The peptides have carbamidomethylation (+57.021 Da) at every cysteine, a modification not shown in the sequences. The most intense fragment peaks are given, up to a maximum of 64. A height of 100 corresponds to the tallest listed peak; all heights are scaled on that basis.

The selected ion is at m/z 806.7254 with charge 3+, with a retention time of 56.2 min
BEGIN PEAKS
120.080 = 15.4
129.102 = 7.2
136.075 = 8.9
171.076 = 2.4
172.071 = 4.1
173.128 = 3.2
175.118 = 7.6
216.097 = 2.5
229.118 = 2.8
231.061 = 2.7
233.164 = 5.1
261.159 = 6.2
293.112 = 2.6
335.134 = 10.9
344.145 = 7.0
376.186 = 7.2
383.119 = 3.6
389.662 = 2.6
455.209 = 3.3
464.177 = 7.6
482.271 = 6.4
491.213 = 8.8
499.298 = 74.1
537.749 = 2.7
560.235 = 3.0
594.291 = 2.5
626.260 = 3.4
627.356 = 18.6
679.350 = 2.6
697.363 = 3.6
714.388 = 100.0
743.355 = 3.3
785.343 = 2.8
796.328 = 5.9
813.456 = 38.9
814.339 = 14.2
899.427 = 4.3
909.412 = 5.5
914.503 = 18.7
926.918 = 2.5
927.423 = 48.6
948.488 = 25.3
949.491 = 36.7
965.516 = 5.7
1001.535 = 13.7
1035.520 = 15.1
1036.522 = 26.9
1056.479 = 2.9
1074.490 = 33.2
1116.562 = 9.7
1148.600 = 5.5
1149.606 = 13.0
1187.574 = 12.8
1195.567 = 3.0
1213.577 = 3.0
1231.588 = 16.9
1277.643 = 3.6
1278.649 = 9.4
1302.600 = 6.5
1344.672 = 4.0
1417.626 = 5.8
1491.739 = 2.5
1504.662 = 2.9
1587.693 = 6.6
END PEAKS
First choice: KYSSCSTIFLDDSTVSQPNLR
Estimated confidence: 99%
Mods: only the fixed ones
Chemical formula: C103H164N28O37S
Calculated monoisotopic mass: 2417.1533 Da
Bond coverage: 13 of 20
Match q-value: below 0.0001
Protein match: Cyclin-Y-like protein 1 (CCNYL1, Q8N7R7)
Protein positions: 119-139
Taxon: Homo sapiens
Fragment annotation:
120.08: immonium F
136.08: immonium Y
175.12: y1
216.10: int SQ
229.12: int LD
231.06: int DD
233.16: int IF-CO
261.16: int IF
344.15: int LDD
376.19: int FLD
455.21: b8-H2O++
482.27: y4-NH3
491.21: int FLDD
499.30: y4
537.75: b9++
594.29: b10++
626.26: b5
627.36: y5
697.36: y6-NH3
714.39: y6
796.33: b7-H2O
813.46: y7
814.34: b7
899.43: a8
909.41: b8-H2O
914.50: y8
927.42: b8
1001.54: y9
1056.48: b9-H2O
1074.49: b9
1116.56: y10
1187.57: b10
1213.58: y11-H2O
1231.59: y11
1302.60: b11
1344.67: y12
1417.63: b12
1491.74: y13
1504.66: b13
1587.69: b14-H2O

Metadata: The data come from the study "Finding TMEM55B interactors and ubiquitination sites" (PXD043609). The material is from Homo sapiens. The sample: strain: U2OS; material: cells; genotype: overexpression of TMEM55B-GFP; extract: GFP immunoprecipitation, gel bands. Digestion: trypsin. Fragment spectra were generated by HCD and measured on Orbitrap Fusion Lumos.